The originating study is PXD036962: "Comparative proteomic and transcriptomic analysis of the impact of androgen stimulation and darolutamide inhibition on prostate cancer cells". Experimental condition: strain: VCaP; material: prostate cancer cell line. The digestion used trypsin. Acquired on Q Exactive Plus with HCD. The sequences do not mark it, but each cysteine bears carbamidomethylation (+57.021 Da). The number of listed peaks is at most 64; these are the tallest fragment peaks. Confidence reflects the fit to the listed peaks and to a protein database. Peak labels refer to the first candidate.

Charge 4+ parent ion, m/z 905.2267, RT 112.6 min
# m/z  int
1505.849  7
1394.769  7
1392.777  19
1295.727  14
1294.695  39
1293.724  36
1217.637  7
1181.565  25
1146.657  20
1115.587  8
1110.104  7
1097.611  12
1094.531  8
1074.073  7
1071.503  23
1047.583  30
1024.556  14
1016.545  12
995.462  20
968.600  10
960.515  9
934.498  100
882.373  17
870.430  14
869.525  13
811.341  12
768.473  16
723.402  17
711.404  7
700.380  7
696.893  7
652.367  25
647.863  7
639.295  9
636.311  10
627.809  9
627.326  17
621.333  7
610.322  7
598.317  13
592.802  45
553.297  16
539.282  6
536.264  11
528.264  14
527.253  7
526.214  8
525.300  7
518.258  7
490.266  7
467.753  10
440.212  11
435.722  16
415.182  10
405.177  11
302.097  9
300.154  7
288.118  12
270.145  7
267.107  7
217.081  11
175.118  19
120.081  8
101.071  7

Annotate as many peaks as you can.
imm. Q 101.07 | imm. F 120.08 | y1+ 175.12 | internal-SE 217.08 | internal-SEA 288.12 | internal-EAV 300.15 | internal-DAD 302.10 | internal-VAM[+15.9949]S 405.18 | internal-DADL 415.18 | internal-PENV 440.21 | y7++ 467.75 | a5+ 525.30 | b5-NH3+ 536.26 | internal-PENVV 539.28 | b5+ 553.30 | internal-PENVVA 610.32 | b6+ 652.37 | y11++ 696.89 | y5+ 700.38 | b7+ 723.40 | b8+ 870.43 | y7+ 934.50 | y16++ 960.52 | y17++ 1024.56 | y8+ 1047.58 | b10+ 1071.50 | y18++ 1074.07 | y9+ 1146.66 | y21++ 1217.64 | y10+ 1293.72 | y11+ 1392.78 | y12+ 1505.85

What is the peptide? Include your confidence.
LPENVVAM[+15.9949]SNLSEAVQDADLLVFVIPHQFIHR [98%]

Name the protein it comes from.
Glycerol-3-phosphate dehydrogenase 1-like protein (GPD1L, Q8N335), residues 71 to 102.

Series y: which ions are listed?
y1, y5, y7, y8, y9, y10, y11, y12, y16, y17, y18 and y21.